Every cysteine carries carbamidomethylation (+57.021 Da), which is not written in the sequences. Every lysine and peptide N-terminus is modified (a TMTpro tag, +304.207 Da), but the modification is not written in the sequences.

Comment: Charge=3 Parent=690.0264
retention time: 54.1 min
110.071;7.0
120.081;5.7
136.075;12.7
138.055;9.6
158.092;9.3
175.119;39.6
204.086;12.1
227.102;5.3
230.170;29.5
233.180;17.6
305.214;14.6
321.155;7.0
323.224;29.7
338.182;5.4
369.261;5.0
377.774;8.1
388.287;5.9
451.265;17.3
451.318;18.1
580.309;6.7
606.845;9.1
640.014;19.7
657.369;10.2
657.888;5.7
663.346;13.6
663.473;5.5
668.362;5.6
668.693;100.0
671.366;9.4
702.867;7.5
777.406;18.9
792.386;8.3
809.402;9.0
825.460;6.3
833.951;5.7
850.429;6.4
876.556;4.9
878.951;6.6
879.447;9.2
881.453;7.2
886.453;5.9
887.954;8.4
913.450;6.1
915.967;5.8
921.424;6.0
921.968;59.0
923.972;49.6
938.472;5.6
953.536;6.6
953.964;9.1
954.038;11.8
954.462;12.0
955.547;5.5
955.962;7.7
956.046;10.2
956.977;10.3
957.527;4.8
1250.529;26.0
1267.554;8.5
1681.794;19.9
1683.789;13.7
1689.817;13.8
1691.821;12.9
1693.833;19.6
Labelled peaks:
y1 175.119
y2 338.182
y3 451.265
y4 580.309
b1²⁺ 369.261
b4²⁺ 606.845
b5²⁺ 671.366
b7²⁺ 809.402
y1-NH3 158.092
y2-NH3 321.155
y5-CH4SO 663.346
y6-CH4SO 792.386
y7-CH4SO 921.424
y9-CH4SO 1267.554
b9-H2O²⁺ 938.472
p-CH4SO³⁺ 668.693
immonium Y 136.075
whole tag 305.214
Top hit: KW[Dioxidation]QEEM[Oxidation]ELYR
Certainty: 85%
Other candidates: something else, 15%
Mods: dioxidation on W2 and oxidation on M6 | Chemical formula: C79[13C]14H144N18[15N]4O28S | Monoisotopic mass: 2067.0592 Da | Mass error: -0.9 ppm | Source protein: Apolipoprotein A-I (APOA1, P02647) | Order not fixed by the main ion series: W2-E4

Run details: Material from Homo sapiens was analysed. Protease used: trypsin. Which instrument and fragmentation? Orbitrap Exploris 480 and HCD.